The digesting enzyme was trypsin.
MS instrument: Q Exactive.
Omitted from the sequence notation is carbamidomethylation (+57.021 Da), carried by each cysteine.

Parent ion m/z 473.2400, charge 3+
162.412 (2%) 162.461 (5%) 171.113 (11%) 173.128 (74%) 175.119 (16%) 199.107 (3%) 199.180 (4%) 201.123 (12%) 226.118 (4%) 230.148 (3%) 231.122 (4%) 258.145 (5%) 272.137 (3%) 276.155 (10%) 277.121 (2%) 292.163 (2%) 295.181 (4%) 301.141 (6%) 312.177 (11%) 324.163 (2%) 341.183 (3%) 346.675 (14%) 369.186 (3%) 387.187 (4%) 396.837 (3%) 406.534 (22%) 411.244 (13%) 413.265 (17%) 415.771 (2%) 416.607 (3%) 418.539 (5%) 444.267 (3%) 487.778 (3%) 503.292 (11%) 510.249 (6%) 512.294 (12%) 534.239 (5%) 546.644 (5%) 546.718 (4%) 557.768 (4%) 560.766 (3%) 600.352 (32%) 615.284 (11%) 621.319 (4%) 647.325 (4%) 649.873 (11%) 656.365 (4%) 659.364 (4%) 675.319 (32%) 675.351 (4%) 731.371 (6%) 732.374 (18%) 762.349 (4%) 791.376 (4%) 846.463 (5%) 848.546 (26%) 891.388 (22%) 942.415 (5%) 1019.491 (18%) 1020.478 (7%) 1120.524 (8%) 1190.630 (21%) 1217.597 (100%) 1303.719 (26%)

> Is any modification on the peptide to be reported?
Negative.

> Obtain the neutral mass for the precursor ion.
The calculation (m/z − 1.00728) × 3 returns 1416.698 Da.

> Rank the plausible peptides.
SLPTKEDIEEEK
How sure: 0.99

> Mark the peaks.
276.155 = y2, 534.239 = y4, 647.325 = y5, 324.163 = y5 2+, 762.349 = y6, 891.388 = y7, 1019.491 = y8, 510.249 = y8 2+, 1120.524 = y9, 560.766 = y9 2+, 1217.597 = y10, 406.534 = y10 3+, 201.123 = b2, 656.365 = b6, 258.145 = y2-H2O, 387.187 = y3-H2O, 173.128 = a2